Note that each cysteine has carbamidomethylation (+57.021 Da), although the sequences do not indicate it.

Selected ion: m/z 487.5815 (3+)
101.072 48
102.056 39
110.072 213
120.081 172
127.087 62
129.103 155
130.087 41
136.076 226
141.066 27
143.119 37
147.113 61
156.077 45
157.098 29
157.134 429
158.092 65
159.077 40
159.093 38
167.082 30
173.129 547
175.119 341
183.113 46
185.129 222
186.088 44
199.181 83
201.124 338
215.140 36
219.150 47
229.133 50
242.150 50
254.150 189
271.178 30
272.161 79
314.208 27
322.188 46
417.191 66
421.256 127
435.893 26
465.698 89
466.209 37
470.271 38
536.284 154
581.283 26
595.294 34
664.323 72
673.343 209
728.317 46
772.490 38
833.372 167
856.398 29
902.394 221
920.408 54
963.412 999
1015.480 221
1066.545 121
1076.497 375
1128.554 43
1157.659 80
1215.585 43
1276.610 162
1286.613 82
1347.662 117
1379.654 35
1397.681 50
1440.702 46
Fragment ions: none made
Candidate: unknown
Observed mass: 1459.723 Da

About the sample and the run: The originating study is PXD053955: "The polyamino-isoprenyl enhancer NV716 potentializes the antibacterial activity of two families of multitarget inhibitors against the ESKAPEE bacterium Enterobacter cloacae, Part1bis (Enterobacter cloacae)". Species of origin: Enterobacter cloacae. Experimental condition: strain: ATCC 23355; material: cell lysate; extract: streptavidin enrichment of click-labelled proteins. The protease here was trypsin. Instrument for these spectra: Q Exactive Plus. Fragment m/z values are singly charged equivalents where a charge could be assigned, and as recorded otherwise.